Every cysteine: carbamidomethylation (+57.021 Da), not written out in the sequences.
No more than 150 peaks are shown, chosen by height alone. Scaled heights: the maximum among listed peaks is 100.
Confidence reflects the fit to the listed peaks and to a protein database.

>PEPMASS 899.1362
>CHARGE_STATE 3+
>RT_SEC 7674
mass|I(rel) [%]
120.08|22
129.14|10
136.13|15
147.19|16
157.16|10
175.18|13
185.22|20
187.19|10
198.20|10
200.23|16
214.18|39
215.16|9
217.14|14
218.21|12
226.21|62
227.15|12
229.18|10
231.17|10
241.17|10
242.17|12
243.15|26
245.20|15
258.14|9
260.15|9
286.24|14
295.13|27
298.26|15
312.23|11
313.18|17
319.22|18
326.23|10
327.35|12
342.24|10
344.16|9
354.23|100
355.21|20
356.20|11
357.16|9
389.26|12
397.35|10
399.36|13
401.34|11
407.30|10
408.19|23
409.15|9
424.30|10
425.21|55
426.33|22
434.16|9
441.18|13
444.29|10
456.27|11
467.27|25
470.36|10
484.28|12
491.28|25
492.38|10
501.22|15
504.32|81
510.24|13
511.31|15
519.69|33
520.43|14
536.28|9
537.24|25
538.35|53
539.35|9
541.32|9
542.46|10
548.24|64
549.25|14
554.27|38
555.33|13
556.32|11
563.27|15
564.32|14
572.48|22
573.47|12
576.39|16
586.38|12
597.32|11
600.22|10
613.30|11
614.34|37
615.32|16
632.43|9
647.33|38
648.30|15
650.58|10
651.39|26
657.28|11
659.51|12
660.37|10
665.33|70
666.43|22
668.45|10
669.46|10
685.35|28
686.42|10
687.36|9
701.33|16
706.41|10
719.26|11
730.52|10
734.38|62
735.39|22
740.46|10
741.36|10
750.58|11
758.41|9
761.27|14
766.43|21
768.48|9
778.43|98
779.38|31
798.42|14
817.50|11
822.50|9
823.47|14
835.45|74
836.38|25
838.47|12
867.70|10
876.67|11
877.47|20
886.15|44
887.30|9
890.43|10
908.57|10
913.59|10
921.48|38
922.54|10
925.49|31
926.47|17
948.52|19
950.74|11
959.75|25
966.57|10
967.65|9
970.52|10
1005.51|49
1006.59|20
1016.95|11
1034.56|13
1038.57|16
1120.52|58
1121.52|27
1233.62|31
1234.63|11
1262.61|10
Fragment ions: y1+ = 147.19; y3+ = 319.22; y4+ = 434.16; y5+ = 491.28; y6+ = 548.24; y7+ = 647.33; y8+ = 734.38; y9+ = 835.45; y10+ = 948.52; y11+ = 1005.51; y12+ = 1120.52; y13+ = 1233.62; y19++ = 886.15; y20++ = 959.75; b3+ = 312.23; b5+ = 537.24; b6+ = 665.33; b7+ = 778.43; b8+ = 925.49; y1-H2O+ = 129.14; b3-NH3+ = 295.13; Imm-F = 120.08; y5+ isotope = 492.38; y6+ isotope = 549.25; b6+ isotope = 666.43; y8+ isotope = 735.39; b7+ isotope = 779.38; y9+ isotope = 836.38; b8+ isotope = 926.47; y11+ isotope = 1006.59; y12+ isotope = 1121.52; y13+ isotope = 1234.63
Peptide matches:
1. (pyro)-QISPQQLFPGAQAIIDGLTSVGGDTAK: secure, 99%
PTMs: cyclisation to pyroglutamate on the N-terminus | Elemental formula: C119H191N31O40 | Monoisotopic mass: 2694.3865 Da | Share of listed intensity explained: 35% | Bonds covered: 17 of 26

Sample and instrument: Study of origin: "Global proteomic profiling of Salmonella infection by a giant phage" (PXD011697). Sample organism: Salmonella phage SPN3US. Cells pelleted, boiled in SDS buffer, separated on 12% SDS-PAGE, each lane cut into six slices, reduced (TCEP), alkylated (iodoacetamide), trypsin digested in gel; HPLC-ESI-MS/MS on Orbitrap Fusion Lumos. Experimental condition: material: cells; medium: M9CA medium with glucose. The proteins underwent trypsin digestion. Note that the instrument was Orbitrap Fusion Lumos. Expect fragment mass errors of up to 0.5 m/z.